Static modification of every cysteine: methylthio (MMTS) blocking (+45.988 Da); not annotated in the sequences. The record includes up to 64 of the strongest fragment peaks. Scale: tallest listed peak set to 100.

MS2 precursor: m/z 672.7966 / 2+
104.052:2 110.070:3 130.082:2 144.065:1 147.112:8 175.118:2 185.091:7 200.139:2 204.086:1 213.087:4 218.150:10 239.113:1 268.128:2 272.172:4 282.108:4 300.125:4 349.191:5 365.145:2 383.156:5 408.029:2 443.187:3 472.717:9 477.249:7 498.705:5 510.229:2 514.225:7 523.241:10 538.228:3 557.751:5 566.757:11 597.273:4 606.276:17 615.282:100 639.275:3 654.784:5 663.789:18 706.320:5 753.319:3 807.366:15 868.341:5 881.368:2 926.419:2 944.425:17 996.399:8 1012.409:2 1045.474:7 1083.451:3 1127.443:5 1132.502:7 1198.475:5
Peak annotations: y1 +K (147.112), y2 +A (218.150), y3 +M (349.191), y4 +Q (477.249), y6 +ND (706.320), y7 +T (807.366), y8 +H (944.425), y8++ (472.717), y9 +T (1045.474), y9++ (523.241), y10 +S (1132.502), y10++ (566.757), y11++ +P (615.282), b2 +DP (213.087), b5 +STH (538.228), b6 +T (639.275), b7 +N (753.319), b8 +D (868.341), b9 +Q (996.399), b9++ (498.705), b10 +M (1127.443), b11 +A (1198.475), y2-H2O (200.139), y8-H2O (926.419), y10-H2O++ (557.751), y11-H2O++ (606.276), b3-H2O (282.108), b4-H2O (383.156), a2 (185.091), a5 (510.229), precursor-H2O++ (663.789), int. TH (239.113), immonium M (104.052), immonium H (110.070)
Possible identities:
* DPSTHTNDQMAK (99%)
Modified residues: none; Elemental formula: C53H85N17O22S; Precursor mass error: +0.8 ppm; Intensity explained: 87%; Bond coverage: 11 of 11; Observed mass: 1343.579 Da; Stretches of unproven order: none

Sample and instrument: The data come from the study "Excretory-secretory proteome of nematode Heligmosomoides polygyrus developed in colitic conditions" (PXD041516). Material from Heligmosomoides polygyrus bakeri was analysed. The study compares the excretory-secretory proteins of Heligmosomoides polygyrus bakeri fourth-stage larvae, males and females, that developed in mice with dextran sulphate sodium-induced colitis or in untreated control mice. Larvae were collected six days after infection, cultured by sex, and their secreted proteins identified by LC-MS/MS. Sample conditions: material: excretory-secretory products; time: L4 stage (6 days post infection). The proteins were cleaved with trypsin. Instrument | LTQ Orbitrap Elite.